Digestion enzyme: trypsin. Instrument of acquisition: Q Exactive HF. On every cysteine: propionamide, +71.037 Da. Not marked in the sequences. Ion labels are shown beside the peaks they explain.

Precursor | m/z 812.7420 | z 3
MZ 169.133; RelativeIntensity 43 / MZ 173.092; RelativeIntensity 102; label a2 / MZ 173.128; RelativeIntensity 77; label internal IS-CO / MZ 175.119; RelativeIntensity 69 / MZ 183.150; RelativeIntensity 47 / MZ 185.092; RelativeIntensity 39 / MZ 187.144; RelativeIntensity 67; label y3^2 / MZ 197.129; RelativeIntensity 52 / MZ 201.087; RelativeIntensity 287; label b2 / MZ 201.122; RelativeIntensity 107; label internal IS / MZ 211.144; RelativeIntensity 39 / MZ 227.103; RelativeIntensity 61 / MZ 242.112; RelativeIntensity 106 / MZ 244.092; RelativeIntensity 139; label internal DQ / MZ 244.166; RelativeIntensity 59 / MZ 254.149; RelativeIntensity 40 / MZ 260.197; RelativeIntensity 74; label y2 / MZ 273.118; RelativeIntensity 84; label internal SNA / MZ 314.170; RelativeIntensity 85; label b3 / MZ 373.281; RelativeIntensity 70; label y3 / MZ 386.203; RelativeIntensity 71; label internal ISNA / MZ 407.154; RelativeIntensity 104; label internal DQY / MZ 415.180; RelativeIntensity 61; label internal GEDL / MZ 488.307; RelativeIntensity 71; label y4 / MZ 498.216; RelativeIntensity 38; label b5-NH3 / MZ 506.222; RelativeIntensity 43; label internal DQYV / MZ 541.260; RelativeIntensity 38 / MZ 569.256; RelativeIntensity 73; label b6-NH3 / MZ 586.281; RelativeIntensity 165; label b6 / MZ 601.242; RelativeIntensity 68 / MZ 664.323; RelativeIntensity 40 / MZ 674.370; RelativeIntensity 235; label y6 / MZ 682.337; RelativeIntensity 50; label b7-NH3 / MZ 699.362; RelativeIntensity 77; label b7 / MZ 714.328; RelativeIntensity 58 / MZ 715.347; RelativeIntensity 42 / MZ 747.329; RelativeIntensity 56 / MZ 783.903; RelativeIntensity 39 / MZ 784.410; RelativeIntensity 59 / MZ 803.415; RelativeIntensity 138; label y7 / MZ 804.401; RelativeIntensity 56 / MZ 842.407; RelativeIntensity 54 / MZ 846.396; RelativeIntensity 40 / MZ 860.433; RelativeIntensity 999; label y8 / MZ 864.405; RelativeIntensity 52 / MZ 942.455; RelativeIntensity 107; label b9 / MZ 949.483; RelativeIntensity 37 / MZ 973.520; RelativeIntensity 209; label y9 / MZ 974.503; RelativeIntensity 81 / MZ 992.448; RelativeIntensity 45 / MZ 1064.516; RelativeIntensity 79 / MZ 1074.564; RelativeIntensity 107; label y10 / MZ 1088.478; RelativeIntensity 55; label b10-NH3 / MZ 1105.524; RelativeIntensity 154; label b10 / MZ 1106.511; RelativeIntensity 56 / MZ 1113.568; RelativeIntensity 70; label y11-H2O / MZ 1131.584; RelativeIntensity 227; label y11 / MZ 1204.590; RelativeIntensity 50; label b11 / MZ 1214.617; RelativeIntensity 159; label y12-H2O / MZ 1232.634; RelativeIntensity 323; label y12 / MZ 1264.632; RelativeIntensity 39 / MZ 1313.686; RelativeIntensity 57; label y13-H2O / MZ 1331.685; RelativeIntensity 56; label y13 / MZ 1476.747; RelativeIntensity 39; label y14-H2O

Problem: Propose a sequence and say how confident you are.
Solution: AEISNAIDQYVTGTIGEGEDLIK, probability 99%

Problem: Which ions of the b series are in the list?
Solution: b2, b3, b6, b7, b9, b10 and b11.